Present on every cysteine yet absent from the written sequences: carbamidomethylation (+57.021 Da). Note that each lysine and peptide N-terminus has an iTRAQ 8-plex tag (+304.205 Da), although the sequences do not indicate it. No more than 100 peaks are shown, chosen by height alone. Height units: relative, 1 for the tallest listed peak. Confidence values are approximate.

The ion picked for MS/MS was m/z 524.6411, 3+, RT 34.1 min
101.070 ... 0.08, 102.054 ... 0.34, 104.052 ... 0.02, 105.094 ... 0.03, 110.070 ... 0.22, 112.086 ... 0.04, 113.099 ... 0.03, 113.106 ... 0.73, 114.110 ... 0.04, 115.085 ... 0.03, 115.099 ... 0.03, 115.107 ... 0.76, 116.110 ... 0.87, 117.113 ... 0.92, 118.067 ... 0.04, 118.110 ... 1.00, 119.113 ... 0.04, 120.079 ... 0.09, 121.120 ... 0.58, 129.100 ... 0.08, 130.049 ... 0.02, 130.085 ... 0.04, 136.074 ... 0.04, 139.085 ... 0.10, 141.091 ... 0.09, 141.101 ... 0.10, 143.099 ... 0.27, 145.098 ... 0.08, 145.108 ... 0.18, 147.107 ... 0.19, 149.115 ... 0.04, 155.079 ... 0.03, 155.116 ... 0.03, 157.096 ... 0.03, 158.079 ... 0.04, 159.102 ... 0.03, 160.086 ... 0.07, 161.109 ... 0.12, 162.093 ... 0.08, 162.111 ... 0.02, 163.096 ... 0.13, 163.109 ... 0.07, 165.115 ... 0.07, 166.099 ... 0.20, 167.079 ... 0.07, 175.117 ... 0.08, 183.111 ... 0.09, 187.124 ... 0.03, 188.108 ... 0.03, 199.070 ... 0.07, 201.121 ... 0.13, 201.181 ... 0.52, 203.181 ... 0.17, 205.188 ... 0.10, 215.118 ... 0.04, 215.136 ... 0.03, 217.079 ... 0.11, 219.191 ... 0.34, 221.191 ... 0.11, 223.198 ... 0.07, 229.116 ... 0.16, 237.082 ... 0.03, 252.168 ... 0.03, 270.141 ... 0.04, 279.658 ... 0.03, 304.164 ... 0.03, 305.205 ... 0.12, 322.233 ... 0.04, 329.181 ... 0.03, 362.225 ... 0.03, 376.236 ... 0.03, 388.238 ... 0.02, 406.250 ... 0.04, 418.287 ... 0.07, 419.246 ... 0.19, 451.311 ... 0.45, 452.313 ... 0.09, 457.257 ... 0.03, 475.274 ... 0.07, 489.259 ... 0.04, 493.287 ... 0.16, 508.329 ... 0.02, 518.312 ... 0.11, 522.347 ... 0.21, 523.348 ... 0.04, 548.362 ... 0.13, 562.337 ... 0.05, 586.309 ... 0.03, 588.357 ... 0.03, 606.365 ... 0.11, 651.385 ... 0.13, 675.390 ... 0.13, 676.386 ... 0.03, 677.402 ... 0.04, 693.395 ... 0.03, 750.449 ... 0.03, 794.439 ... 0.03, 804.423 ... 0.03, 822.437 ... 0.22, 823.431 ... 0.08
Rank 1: TSLSEVEAK [0.99]
Modifications: only the fixed ones
Precursor error: -0.8 ppm
Share of listed intensity explained: 55%
Bond coverage: 8 of 8
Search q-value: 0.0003
From protein: Stress-induced-phosphoprotein 1 (Stip1, Q9VPN5)
Location: 287-295
Species: Drosophila melanogaster
Observed mass: 1570.901 Da
Order not shown by the fragments: none
Fragment annotation:
102.054: immonium E
113.106: reporter ion
114.110: reporter ion
115.107: reporter ion
116.110: reporter ion
117.113: reporter ion
118.110: reporter ion
119.113: reporter ion
121.120: reporter ion
305.205: whole tag
406.250: b1
451.311: y1
452.313: y1 iso1
475.274: b2-H2O
493.287: b2
522.347: y2
523.348: y2 iso1
588.357: b3-H2O
606.365: b3
651.385: y3
675.390: b4-H2O
693.395: b4
750.449: y4
794.439: a5
804.423: b5-H2O
822.437: b5

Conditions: Sampled organism(s): Drosophila melanogaster. Sample conditions: material: male reproductive system (testis, accessory gland, ejaculatory duct, ejaculatory bulb); extract: TiO2 phosphopeptide enrichment; mixed conditions: Wolbachia wMel-infected and uninfected males, 3 replicates each. For digestion, trypsin was used. The fragmentation method was HCD, and the measurements were made on Q Exactive HF.